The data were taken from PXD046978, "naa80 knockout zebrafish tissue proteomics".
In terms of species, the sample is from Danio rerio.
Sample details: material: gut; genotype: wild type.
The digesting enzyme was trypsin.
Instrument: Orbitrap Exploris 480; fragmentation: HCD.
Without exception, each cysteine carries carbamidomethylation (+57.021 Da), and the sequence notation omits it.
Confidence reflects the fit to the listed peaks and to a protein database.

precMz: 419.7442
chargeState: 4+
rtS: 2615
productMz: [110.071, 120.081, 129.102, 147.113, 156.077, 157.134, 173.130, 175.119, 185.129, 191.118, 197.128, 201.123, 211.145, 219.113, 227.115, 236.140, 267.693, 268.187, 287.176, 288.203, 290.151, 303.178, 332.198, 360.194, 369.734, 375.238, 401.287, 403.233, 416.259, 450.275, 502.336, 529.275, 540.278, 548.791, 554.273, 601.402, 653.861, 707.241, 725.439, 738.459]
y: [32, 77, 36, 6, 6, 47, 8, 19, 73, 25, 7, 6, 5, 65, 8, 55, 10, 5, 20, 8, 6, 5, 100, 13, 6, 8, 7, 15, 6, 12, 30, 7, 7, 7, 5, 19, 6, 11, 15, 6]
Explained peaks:
- y1 +R, 175.119
- y2 +I, 288.203
- y3 +I, 401.287
- y4 +T, 502.336
- y5 +V, 601.402
- y6 +H, 738.459
- y6^2+, 369.734
- y9^2+ +NDE, 548.791
- y11^2+ +PI, 653.861
- y9-17^2+, 540.278
- b4-17, 450.275
- b9-18^2+, 529.275
- H immonium, 110.071
Peptide: QLKPINDEHVTIIR
Match confidence: 99%
Calculated monoisotopic mass: 1674.9417 Da | Precursor mass error: +3.6 ppm | Matched intensity: 21% | Cleavages seen: 8 of 13 | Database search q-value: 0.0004 | Protein: Carboxypeptidase B (cpb1, F1QJN9) | Location: 27-40 | Protein's organism: Danio rerio | Precursor neutral mass: 1674.948 Da